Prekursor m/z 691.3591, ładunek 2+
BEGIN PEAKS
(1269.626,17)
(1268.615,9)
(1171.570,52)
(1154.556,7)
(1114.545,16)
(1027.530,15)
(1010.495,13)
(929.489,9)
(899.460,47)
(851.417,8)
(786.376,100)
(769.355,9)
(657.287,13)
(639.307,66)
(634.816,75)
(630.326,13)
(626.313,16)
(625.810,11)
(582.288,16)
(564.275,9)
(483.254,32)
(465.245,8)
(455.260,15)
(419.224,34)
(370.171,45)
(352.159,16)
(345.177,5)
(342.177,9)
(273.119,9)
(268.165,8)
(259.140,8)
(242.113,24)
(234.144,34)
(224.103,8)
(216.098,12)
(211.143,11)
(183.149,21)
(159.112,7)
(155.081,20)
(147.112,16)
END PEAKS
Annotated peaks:
mz,ion
147.11,y1 +K
234.14,y2 +S
419.22,y4 +GQ
582.29,y5 +Y
639.31,y6 +G
786.38,y7 +F
899.46,y8 +I
1114.55,y10 +SQ
1171.57,y11 +G
1268.62,y12 +P
634.82,y12^2
211.14,b2 +LP
268.17,b3 +G
483.25,b5 +SQ
345.18,y3-NH3
564.28,y5-H2O
769.36,y7-NH3
1010.50,y9-NH3
625.81,y12-H2O^2
465.25,b5-H2O
183.15,a2
455.26,a5
155.08,internal-PG
216.10,internal-SQ
224.10,internal-PGS-H2O
242.11,internal-PGS
273.12,internal-GSQ
370.17,internal-PGSQ
630.33,internal-PGSQIF
626.31,y12-H2O^2 isotope
Candidates:
- LPGSQIFGYGQSK	0.99
Modified residues: none
Formula: C63H96N16O19
Monoisotopic mass: 1380.7038 Da
Explained intensity: 88%
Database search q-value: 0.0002
Source protein: RNA binding motif protein 6 (Rbm6, A0A8I6A326)
Position in protein: 414-426
Protein's organism: Rattus norvegicus
Neutral mass: 1380.704 Da
Order not shown by the fragments: S4-Q5, G10-Q11

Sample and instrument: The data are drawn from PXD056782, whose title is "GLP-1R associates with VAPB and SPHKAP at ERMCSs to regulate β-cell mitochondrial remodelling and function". Species of origin: Rattus norvegicus. Experimental condition: material: beta cell line (insulinoma cells); extract: anti-FLAG co-immunoprecipitate, on-bead tryptic digest. The digesting enzyme was trypsin. Fragmentation: HCD; instrument: Q Exactive.